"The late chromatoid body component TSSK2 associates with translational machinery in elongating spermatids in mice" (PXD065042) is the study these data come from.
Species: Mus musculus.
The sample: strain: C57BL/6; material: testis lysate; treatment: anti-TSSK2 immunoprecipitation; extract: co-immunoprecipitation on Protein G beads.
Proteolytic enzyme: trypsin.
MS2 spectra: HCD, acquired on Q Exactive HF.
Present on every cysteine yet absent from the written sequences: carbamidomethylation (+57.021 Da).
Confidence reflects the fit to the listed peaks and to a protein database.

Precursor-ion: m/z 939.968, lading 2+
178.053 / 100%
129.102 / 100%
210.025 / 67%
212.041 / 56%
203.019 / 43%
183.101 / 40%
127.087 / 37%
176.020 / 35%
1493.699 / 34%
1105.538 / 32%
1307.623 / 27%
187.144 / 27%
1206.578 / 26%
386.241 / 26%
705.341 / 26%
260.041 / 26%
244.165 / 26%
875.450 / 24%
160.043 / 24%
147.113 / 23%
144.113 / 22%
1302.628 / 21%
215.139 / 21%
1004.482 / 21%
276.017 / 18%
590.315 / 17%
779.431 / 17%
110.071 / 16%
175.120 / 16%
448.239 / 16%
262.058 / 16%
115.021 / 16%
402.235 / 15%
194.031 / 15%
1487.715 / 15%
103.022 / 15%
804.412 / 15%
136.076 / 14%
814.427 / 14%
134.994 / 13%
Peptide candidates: {"TLK(carb)GETTTEAVDAATAEK": "moderate", "(carb)-TLKGETTTEAVDAATAEK": "very weak"}
Observed mass: 1877.921 Da
Matched peaks under the best match:
178.053 / 100% ?
129.102 / 100% y1-H2O
210.025 / 67% ?
212.041 / 56% ?
203.019 / 43% ?
183.101 / 40% ?
127.087 / 37% ?
176.020 / 35% ?
1493.699 / 34% y15
1105.538 / 32% y11
1307.623 / 27% y13
187.144 / 27% a2
1206.578 / 26% y12
386.241 / 26% b3
705.341 / 26% y7
260.041 / 26% ?
244.165 / 26% ?
875.450 / 24% b8
160.043 / 24% ?
147.113 / 23% y1
144.113 / 22% ?
1302.628 / 21% ?
215.139 / 21% b2
1004.482 / 21% b9
276.017 / 18% ?
590.315 / 17% y6
779.431 / 17% ?
110.071 / 16% ?
175.120 / 16% ?
448.239 / 16% y4
262.058 / 16% ?
115.021 / 16% ?
402.235 / 15% ?
194.031 / 15% ?
1487.715 / 15% ?
103.022 / 15% ?
804.412 / 15% y8
136.076 / 14% ?
814.427 / 14% ?
134.994 / 13% ?